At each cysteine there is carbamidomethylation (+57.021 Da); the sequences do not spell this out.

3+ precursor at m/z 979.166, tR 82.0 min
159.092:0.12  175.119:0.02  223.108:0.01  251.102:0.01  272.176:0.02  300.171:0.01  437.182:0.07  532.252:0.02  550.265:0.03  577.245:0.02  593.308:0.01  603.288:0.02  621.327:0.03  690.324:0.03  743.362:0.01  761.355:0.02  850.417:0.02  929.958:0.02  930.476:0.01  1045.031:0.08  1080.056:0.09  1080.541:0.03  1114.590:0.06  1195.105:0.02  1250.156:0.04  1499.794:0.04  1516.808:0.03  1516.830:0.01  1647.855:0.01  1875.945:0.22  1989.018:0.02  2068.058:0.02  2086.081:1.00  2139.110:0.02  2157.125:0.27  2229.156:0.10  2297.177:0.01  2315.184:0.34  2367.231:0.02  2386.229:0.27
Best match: SYWLASAAPLPMMPLSEEAIRPYVSR
Match probability: 90%
Other contenders: none close
Modifications: none
Calculated mass: 2934.4772 Da
Bonds covered: 12 of 25
Order taken from the database: S1-Y2, A5-S6, P11-M12, P14-R21, P22-S25
Labelled peaks: y1 = 175.12, y5 = 621.33, y13 = 1516.81, y14 = 1647.86, y16 = 1875.95, y17 = 1989.02, y18 = 2086.08, y19 = 2157.13, y20^2 = 1114.59, y22 = 2386.23, y23^2 = 1250.16, b2 = 251.10, b3 = 437.18, b4 = 550.27, b8 = 850.42, b21 = 2315.18, y13-NH3 = 1499.79, y16-NH3^2 = 929.96, y18-H2O = 2068.06, y19-H2O = 2139.11, b4-H2O = 532.25, b5-H2O = 603.29, b6-H2O = 690.32, b7-H2O = 761.36, a2 = 223.11, int WL-CO = 272.18, int WL = 300.17, immonium W = 159.09

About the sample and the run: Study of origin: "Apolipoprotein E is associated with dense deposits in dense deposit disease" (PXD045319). Sample organism: Homo sapiens. Recorded for this sample: material: laser-microdissected glomeruli (FFPE kidney biopsy); clinical group: C3 glomerulonephritis. Digested with trypsin.